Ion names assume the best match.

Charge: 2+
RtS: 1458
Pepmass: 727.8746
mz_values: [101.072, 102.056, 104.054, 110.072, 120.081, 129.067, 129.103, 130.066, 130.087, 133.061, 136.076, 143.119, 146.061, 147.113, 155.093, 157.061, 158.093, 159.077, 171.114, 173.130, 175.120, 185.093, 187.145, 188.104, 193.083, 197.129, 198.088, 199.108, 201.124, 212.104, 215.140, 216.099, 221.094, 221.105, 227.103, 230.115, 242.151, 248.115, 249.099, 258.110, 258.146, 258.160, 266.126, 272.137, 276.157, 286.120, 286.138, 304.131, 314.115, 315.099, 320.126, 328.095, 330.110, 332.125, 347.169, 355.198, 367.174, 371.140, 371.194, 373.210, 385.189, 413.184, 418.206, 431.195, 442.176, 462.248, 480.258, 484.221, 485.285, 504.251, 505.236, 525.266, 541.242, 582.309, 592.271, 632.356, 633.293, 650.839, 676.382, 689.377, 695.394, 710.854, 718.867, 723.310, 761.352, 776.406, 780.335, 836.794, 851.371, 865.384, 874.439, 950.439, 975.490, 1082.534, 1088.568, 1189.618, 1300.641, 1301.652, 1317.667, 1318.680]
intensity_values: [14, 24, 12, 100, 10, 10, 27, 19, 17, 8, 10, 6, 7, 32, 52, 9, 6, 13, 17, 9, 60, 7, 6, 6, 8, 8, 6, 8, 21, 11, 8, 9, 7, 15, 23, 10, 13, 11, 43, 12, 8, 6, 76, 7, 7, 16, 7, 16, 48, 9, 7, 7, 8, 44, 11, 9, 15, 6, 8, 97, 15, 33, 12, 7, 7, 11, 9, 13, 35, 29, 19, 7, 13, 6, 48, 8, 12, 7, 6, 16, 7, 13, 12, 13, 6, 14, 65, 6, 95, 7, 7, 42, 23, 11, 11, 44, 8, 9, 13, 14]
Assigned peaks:
147.113 y1
276.157 y2
373.210 y3
504.251 y4
633.293 y5
761.352 y6
874.439 y7
975.490 y8
1088.568 y9
1189.618 y10
1317.667 y11
266.126 b2
367.174 b3
480.258 b4
1082.534 b9
129.103 y1-H2O
130.087 y1-NH3
258.146 y2-H2O
355.198 y3-H2O
1300.641 y11-NH3
248.115 b2-H2O
249.099 b2-NH3
462.248 b4-H2O
676.382 b6-H2O
718.867 precursor-H2O++
371.194 int(IQE)
101.072 imm Q
102.056 imm E
104.054 imm M
110.072 imm H
1301.652 y11-NH3 13C
1318.680 y11 13C
Possible sequences:
1. HQTITIQEMPEK - high
Elemental formula: C62H103N17O21S; Share of listed intensity explained: 40%; Backbone bonds with an ion: 11 of 11; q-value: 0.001; From protein: DNA replication licensing factor MCM3 (MCM3, P25205); Protein positions: 196-207; Neutral mass: 1453.735 Da; Specificity: one end was not made by the enzyme

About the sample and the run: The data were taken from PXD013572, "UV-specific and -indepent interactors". Organism(s): Homo sapiens. Recorded for this sample: strain: U2OS Flp-In/T-REx; material: cells, chromatin-enriched fraction; treatment: UV-C irradiation; dose: 20 J/m2; time: 1 h after UV; medium: DMEM with 10% fetal bovine serum. Digestion was done with trypsin. Measured on Q Exactive (HCD).